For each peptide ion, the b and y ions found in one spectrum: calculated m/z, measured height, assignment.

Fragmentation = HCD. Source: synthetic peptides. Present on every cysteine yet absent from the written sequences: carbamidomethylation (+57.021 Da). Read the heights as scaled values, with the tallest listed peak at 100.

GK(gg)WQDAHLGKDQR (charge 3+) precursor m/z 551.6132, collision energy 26
mz:300.167 ab:13 assignment:b_2
mz:303.178 ab:26 assignment:y_2
mz:358.706 ab:2 assignment:y_6++
mz:427.236 ab:2 assignment:y_7++
mz:462.754 ab:11 assignment:y_8++
mz:469.217 ab:4 assignment:b_7++
mz:486.246 ab:5 assignment:b_3
mz:520.268 ab:8 assignment:y_9++
mz:525.759 ab:2 assignment:b_8++
mz:584.297 ab:13 assignment:y_10++
mz:603.321 ab:7 assignment:y_5
mz:614.305 ab:2 assignment:b_4
mz:675.831 ab:23 assignment:b_11++
mz:677.337 ab:100 assignment:y_11++
mz:716.405 ab:7 assignment:y_6
mz:729.331 ab:4 assignment:b_5
mz:798.406 ab:1 assignment:y_12++
mz:853.464 ab:1 assignment:y_7
mz:924.501 ab:1 assignment:y_8
mz:1039.528 ab:1 assignment:y_9

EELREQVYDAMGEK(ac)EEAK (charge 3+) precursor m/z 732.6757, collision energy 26
mz:147.113 ab:8 assignment:y_1
mz:218.150 ab:7 assignment:y_2
mz:347.193 ab:5 assignment:y_3
mz:393.193 ab:8 assignment:b_6++
mz:416.706 ab:11 assignment:y_7++
mz:442.727 ab:8 assignment:b_7++
mz:476.235 ab:4 assignment:y_4
mz:482.226 ab:14 assignment:y_8++
mz:517.745 ab:3 assignment:y_9++
mz:581.772 ab:19 assignment:b_9++
mz:617.291 ab:13 assignment:b_10++
mz:646.341 ab:16 assignment:y_5
mz:775.383 ab:15 assignment:y_6
mz:785.379 ab:17 assignment:b_6
mz:832.405 ab:100 assignment:y_7
mz:884.447 ab:29 assignment:b_7
mz:963.445 ab:31 assignment:y_8
mz:1034.482 ab:20 assignment:y_9
mz:1047.510 ab:8 assignment:b_8
mz:1149.509 ab:23 assignment:y_10
mz:1162.537 ab:12 assignment:b_9
mz:1233.575 ab:23 assignment:b_10
mz:1312.573 ab:8 assignment:y_11

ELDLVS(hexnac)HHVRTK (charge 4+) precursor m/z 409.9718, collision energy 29
mz:147.113 ab:27 assignment:y_1
mz:320.698 ab:24 assignment:y_5++
mz:389.228 ab:66 assignment:y_6++
mz:404.262 ab:23 assignment:y_3
mz:503.330 ab:34 assignment:y_4
mz:640.389 ab:100 assignment:y_5
mz:777.448 ab:23 assignment:y_6

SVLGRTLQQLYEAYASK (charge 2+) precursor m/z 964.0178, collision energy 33
mz:147.113 ab:32 assignment:y_1
mz:187.108 ab:18 assignment:b_2
mz:234.145 ab:100 assignment:y_2
mz:300.192 ab:3 assignment:b_3
mz:305.182 ab:70 assignment:y_3
mz:428.256 ab:9 assignment:b_8++
mz:468.245 ab:47 assignment:y_4
mz:492.285 ab:56 assignment:b_9++
mz:513.314 ab:9 assignment:b_5
mz:539.282 ab:42 assignment:y_5
mz:548.827 ab:42 assignment:b_10++
mz:614.362 ab:6 assignment:b_6
mz:630.359 ab:18 assignment:b_11++
mz:668.325 ab:22 assignment:y_6
mz:694.880 ab:30 assignment:b_12++
mz:727.446 ab:14 assignment:b_7
mz:730.399 ab:12 assignment:b_13++
mz:831.388 ab:17 assignment:y_7
mz:855.505 ab:35 assignment:b_8
mz:870.968 ab:5 assignment:y_15++
mz:944.472 ab:9 assignment:y_8
mz:983.563 ab:52 assignment:b_9
mz:1072.531 ab:5 assignment:y_9
mz:1096.647 ab:56 assignment:b_10
mz:1200.589 ab:4 assignment:y_10
mz:1259.711 ab:30 assignment:b_11
mz:1388.753 ab:58 assignment:b_12
mz:1414.721 ab:3 assignment:y_12
mz:1459.790 ab:47 assignment:b_13
mz:1622.854 ab:24 assignment:b_14
mz:1627.844 ab:3 assignment:y_14
mz:1693.891 ab:23 assignment:b_15
mz:1780.923 ab:10 assignment:b_16

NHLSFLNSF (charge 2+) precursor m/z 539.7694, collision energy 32
mz:166.086 ab:100 assignment:y_1
mz:252.109 ab:40 assignment:b_2
mz:253.118 ab:44 assignment:y_2
mz:365.193 ab:38 assignment:b_3
mz:452.225 ab:21 assignment:b_4
mz:599.294 ab:36 assignment:b_5
mz:712.378 ab:38 assignment:b_6
mz:826.421 ab:23 assignment:b_7
mz:827.430 ab:9 assignment:y_7
mz:913.453 ab:9 assignment:b_8

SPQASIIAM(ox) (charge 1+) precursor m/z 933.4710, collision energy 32
mz:166.053 ab:20 assignment:y_1
mz:185.092 ab:7 assignment:b_2
mz:237.090 ab:42 assignment:y_2
mz:313.151 ab:23 assignment:b_3
mz:350.174 ab:19 assignment:y_3
mz:384.188 ab:100 assignment:b_4
mz:463.258 ab:6 assignment:y_4
mz:471.220 ab:74 assignment:b_5
mz:550.291 ab:6 assignment:y_5
mz:584.304 ab:48 assignment:b_6
mz:621.328 ab:1 assignment:y_6
mz:697.388 ab:26 assignment:b_7
mz:768.425 ab:9 assignment:b_8
mz:846.439 ab:3 assignment:y_8

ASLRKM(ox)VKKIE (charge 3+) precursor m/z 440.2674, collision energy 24
mz:148.060 ab:50 assignment:y_1
mz:580.863 ab:100 assignment:y_9++
mz:586.371 ab:100 assignment:b_10++
mz:624.379 ab:100 assignment:y_10++

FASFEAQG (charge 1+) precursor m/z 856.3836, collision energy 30
mz:204.098 ab:49 assignment:y_2
mz:219.113 ab:95 assignment:b_2
mz:275.135 ab:44 assignment:y_3
mz:306.145 ab:100 assignment:b_3
mz:582.256 ab:54 assignment:b_5
mz:653.293 ab:27 assignment:b_6

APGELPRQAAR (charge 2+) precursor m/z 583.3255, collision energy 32
mz:169.097 ab:6 assignment:b_2
mz:175.119 ab:83 assignment:y_1
mz:226.119 ab:7 assignment:b_3
mz:349.706 ab:9 assignment:y_6++
mz:355.161 ab:31 assignment:b_4
mz:406.248 ab:100 assignment:y_7++
mz:445.252 ab:8 assignment:y_4
mz:468.245 ab:9 assignment:b_5
mz:470.770 ab:7 assignment:y_8++
mz:499.281 ab:22 assignment:y_9++
mz:547.807 ab:44 assignment:y_10++
mz:698.406 ab:6 assignment:y_6
mz:721.399 ab:6 assignment:b_7
mz:920.495 ab:7 assignment:b_9
mz:991.532 ab:51 assignment:b_10

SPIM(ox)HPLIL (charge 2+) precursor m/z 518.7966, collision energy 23
mz:132.102 ab:9 assignment:y_1
mz:185.092 ab:4 assignment:b_2
mz:245.186 ab:28 assignment:y_2
mz:298.176 ab:2 assignment:b_3
mz:396.707 ab:51 assignment:b_7++
mz:426.754 ab:2 assignment:y_7++
mz:445.212 ab:2 assignment:b_4
mz:453.249 ab:100 assignment:b_8++
mz:455.323 ab:11 assignment:y_4
mz:475.281 ab:13 assignment:y_8++
mz:582.270 ab:14 assignment:b_5
mz:592.382 ab:2 assignment:y_5
mz:739.417 ab:5 assignment:y_6
mz:792.407 ab:45 assignment:b_7
mz:852.501 ab:6 assignment:y_7
mz:905.491 ab:13 assignment:b_8

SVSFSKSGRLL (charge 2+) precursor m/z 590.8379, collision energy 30
mz:132.102 ab:3 assignment:y_1
mz:187.108 ab:28 assignment:b_2
mz:274.140 ab:17 assignment:b_3
mz:337.221 ab:3 assignment:y_6++
mz:380.737 ab:11 assignment:y_7++
mz:421.208 ab:2 assignment:b_4
mz:454.272 ab:19 assignment:y_8++
mz:458.309 ab:9 assignment:y_4
mz:468.749 ab:8 assignment:b_9++
mz:497.788 ab:100 assignment:y_9++
mz:508.240 ab:3 assignment:b_5
mz:525.291 ab:7 assignment:b_10++
mz:545.341 ab:34 assignment:y_5
mz:547.322 ab:8 assignment:y_10++
mz:673.436 ab:19 assignment:y_6
mz:723.367 ab:2 assignment:b_7
mz:760.468 ab:37 assignment:y_7
mz:907.536 ab:12 assignment:y_8
mz:994.568 ab:35 assignment:y_9

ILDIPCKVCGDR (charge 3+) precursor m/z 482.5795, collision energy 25
mz:175.119 ab:2 assignment:y_1
mz:227.175 ab:12 assignment:b_2
mz:342.202 ab:14 assignment:b_3
mz:447.700 ab:3 assignment:y_7++
mz:496.226 ab:100 assignment:y_8++
mz:507.198 ab:3 assignment:y_4
mz:552.768 ab:16 assignment:y_9++
mz:606.266 ab:4 assignment:y_5
mz:610.282 ab:52 assignment:y_10++
mz:666.824 ab:24 assignment:y_11++
mz:734.361 ab:3 assignment:y_6
mz:894.392 ab:2 assignment:y_7
mz:991.445 ab:6 assignment:y_8

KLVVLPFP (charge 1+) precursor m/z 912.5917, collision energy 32
mz:116.071 ab:4 assignment:y_1
mz:242.186 ab:3 assignment:b_2
mz:263.139 ab:3 assignment:y_2
mz:341.255 ab:6 assignment:b_3
mz:360.192 ab:14 assignment:y_3
mz:440.323 ab:11 assignment:b_4
mz:473.276 ab:13 assignment:y_4
mz:553.407 ab:100 assignment:b_5
mz:650.460 ab:11 assignment:b_6
mz:797.528 ab:20 assignment:b_7